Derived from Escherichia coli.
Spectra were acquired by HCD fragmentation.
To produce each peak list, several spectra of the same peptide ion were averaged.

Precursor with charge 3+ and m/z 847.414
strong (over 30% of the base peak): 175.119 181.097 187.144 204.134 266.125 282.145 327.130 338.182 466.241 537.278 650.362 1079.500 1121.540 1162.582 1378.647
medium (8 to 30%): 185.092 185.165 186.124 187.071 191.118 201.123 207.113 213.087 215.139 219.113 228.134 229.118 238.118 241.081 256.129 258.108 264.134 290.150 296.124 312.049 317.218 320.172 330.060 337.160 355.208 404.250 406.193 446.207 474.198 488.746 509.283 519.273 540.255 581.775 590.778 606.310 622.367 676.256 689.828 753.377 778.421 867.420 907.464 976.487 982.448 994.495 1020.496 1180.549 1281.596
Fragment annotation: y2 at 204.13, y3 at 317.22, y4 at 404.25, y5 at 519.27, y6 at 606.31, y7 at 753.38, y8 at 867.42, y9 at 982.45, y10 at 1079.50, y10^2 at 540.26, y11 at 1180.55, y11^2 at 590.78, y12 at 1281.60, y13 at 1378.65, y13^2 at 689.83, b2 at 201.12, b3 at 338.18, b4 at 466.24, b5 at 537.28, b6 at 650.36, b7 at 778.42, b8 at 907.46, b9 at 994.50, b11 at 1162.58, y2-H2O at 186.12, b3-H2O at 320.17, b9-H2O at 976.49, b9-H2O^2 at 488.75, a5 at 509.28, a6 at 622.37, SP internal at 185.09, PD internal at 213.09, SPA-H2O internal at 238.12, SPA internal at 256.13, QE internal at 258.11, HQ internal at 266.13, PDN internal at 327.13, HQA internal at 337.16, PDNF internal at 474.20, PDNFSD internal at 676.26
Sequence: SLHQAIQESPAPTTPDNFSDSLGK
Estimated confidence: confident, 99%
Other contenders: nothing close
Mods: none; Elemental formula: C109H170N30O40; Calculated monoisotopic mass: 2539.2191 Da; Order not shown by the fragments: S1-L2, P10-A11, G23-K24